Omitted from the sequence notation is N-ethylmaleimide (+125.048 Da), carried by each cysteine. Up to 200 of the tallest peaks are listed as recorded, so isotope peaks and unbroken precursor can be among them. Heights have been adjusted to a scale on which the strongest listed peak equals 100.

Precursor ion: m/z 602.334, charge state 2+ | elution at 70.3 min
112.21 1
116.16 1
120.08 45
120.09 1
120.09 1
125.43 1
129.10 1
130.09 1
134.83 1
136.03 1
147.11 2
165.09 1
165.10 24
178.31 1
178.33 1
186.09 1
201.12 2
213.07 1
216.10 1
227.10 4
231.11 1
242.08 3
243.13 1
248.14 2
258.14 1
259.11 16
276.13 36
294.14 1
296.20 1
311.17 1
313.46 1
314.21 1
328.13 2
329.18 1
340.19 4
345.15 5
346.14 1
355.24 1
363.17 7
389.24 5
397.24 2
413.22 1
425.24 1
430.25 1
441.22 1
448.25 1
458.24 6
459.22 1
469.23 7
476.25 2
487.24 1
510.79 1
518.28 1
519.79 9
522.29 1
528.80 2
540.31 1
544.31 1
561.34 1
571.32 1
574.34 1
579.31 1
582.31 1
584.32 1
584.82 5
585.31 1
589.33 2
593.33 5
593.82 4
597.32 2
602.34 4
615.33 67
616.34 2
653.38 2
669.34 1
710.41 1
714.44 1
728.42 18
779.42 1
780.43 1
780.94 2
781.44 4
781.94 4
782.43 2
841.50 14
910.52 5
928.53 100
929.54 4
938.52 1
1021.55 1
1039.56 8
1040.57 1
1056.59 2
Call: FQSLIPELEK
Match confidence: 99%
Formula: C56H90N12O17 | Theoretical neutral mass: 1202.6547 Da | Intensity explained: 82% | Neutral mass: 1202.653 Da
Annotation:
- 928.53: y8
- 615.33: y5
- 120.08: imm F
- 276.13: b2
- 728.42: y6
- 259.11: b2-NH3
- 841.50: y7
- 519.79: y9-H2O++
- 363.17: b3
- 469.23: internal-PELE
- 458.24: b4-H2O
- 593.33: precursor-H2O++
- 389.24: y3
- 345.15: b3-H2O
- 910.52: y8-H2O
- 593.82: precursor-NH3++
- 929.54: y8 isotope
- 602.34: precursor++
- 340.19: internal-IPE
- 227.10: internal-PE
- 476.25: b4
- 248.14: a2
- 597.32: y5-H2O
- 589.33: b5
- 147.11: y1
- 616.34: y5 isotope
- 201.12: internal-SL
- 528.80: y9++
- 1056.59: y9
- 561.34: a5
- 314.21: internal-SLI
- 571.32: b5-H2O
- 710.41: y6-H2O
- 346.14: b3-NH3
- 448.25: a4
- 129.10: y1-H2O
- 518.28: y4
- 216.10: internal-QS
- 258.14: y2-H2O
- 329.18: internal-QSL
- 459.22: b4-NH3
- 296.20: internal-SLI-H2O
- 243.13: internal-EL
- 311.17: internal-QSL-H2O
- 130.09: y1-NH3

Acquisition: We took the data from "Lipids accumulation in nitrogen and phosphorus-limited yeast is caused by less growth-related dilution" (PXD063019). Species in the dataset: Yarrowia lipolytica and Rhodotorula toruloides. Conditions of this sample: strain: IFO0880; material: cells; method: label-free data-dependent acquisition, Orbitrap Fusion Lumos. Enzyme: trypsin. Note that fragmentation was by HCD.